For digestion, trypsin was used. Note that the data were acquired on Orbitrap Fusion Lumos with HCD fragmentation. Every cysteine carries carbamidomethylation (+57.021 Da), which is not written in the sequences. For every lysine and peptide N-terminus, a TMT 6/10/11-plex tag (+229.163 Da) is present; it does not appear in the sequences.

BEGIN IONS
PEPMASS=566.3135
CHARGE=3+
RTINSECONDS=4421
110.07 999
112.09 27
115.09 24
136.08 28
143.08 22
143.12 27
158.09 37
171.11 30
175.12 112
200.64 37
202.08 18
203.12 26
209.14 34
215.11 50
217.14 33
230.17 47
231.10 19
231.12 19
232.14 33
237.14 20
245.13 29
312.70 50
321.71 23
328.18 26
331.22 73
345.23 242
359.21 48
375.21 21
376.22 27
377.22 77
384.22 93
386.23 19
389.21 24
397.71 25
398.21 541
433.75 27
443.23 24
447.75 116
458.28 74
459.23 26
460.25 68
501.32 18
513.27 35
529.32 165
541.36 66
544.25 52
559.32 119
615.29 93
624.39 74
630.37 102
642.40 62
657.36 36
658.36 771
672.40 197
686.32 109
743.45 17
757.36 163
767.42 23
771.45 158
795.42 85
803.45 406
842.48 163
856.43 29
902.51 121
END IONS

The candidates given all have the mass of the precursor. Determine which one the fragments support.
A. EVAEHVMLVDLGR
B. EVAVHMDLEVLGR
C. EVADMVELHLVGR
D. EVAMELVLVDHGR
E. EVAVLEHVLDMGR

Select A (EVAEHVMLVDLGR). Matches (b and y ions) = 16 for A, 6 for B, 6 for C, 8 for D and 5 for E.

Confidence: near certain, 99%
What each peak is:
mz,ion
175.12,y1+
232.14,y2+
345.23,y3+
460.25,y4+
559.32,y5+
672.40,y6+
803.45,y7+
902.51,y8+
359.21,b1+
458.28,b2+
529.32,b3+
658.36,b4+
795.42,b5+
398.21,b5++
447.75,b6++
513.27,b7++
158.09,y1-NH3+
215.11,y2-NH3+
443.23,y4-NH3+
389.21,b5-H2O++
331.22,a1+
501.32,a3+
630.37,a4+
767.42,a5+
143.12,int(VA-CO)
171.11,int(VA)
203.12,int(VM-CO)
209.14,int(HV-CO)
217.14,int(ML-CO)
231.12,int(VM)
237.14,int(HV)
245.13,int(ML)
328.18,int(LVD)
459.23,int(MLVD)
110.07,immonium H
112.09,immonium R-NH3
230.17,intact tag